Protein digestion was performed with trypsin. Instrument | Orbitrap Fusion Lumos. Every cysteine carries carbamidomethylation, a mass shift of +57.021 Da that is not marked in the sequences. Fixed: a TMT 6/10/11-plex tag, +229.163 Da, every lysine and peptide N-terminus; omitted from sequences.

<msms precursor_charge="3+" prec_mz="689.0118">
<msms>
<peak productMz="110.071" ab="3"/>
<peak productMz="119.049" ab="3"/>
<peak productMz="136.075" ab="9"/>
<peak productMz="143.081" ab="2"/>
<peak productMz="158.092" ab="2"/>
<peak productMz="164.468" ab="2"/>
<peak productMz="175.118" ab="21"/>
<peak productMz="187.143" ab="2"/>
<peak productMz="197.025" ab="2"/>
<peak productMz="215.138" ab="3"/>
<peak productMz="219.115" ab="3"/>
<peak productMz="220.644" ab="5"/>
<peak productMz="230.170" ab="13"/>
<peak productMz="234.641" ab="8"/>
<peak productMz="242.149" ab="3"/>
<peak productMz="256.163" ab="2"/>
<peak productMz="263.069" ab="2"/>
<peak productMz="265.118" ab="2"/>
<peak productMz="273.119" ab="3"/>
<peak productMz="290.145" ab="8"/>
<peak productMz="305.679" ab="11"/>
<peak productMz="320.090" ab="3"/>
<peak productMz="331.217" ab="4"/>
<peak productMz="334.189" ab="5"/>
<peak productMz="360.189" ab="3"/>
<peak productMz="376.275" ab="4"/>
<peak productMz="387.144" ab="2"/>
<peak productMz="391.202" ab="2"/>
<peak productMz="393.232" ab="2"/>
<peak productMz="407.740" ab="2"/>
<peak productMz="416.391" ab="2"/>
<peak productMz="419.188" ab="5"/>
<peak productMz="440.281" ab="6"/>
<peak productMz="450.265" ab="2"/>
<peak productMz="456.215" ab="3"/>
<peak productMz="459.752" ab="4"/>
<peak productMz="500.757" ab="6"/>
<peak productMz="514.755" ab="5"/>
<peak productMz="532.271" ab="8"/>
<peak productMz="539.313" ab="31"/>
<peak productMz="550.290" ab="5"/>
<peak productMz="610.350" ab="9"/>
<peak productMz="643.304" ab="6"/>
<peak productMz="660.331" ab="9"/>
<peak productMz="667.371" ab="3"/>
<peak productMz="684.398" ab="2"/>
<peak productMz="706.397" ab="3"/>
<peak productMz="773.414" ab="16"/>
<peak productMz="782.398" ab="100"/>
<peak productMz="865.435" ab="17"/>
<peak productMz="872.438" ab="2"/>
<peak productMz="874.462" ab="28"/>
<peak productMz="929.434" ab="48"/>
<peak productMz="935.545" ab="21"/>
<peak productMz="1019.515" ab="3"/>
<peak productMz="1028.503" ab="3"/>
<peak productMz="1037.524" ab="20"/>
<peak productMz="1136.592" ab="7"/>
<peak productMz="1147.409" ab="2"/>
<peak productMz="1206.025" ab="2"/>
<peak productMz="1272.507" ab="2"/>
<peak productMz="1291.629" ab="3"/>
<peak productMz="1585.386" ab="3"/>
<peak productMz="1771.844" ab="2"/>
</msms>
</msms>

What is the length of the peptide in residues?
Its length is 16 residues.

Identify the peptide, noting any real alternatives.
THAAGDM[+15.9949]VYTLQLEDR - high, 99%

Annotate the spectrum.
110.071	imm. H
136.075	imm. Y
143.081	internal AA
158.092	y(1)-NH3
175.118	y(1)
187.143	internal TL-CO
215.138	internal TL
230.170	whole tag
234.641	b(2)^2+
242.149	internal LQ
263.069	internal DM[+15.9949]
265.118	internal YT
273.119	y(2)-NH3
290.145	y(2)
305.679	b(4)^2+
320.090	internal GDM[+15.9949]
331.217	b(1)
334.189	b(5)^2+
419.188	y(3)
440.281	a(2)
450.265	b(2)-H2O
456.215	b(7)-H2O^2+
514.755	b(8)^2+
532.271	y(4)
539.313	b(3)
610.350	b(4)
643.304	y(5)-NH3
660.331	y(5)
667.371	b(5)
773.414	y(6)
782.398	b(6)
865.435	b(7)-CH4SO
874.462	y(7)
929.434	b(7)
1019.515	y(8)-H2O
1028.503	b(8)
1037.524	y(8)
1136.592	y(9)

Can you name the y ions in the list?
y1, y2, y3, y4, y5, y6, y7, y8 and y9.

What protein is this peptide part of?
Fibronectin type III domain-containing protein 3B (Fndc3b, Q6NWW9), residues 988 to 1003.

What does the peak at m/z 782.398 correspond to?
The peak at m/z 782.398 comes from b(6), that is, the first 6 residues (THAAGD), charge 1+.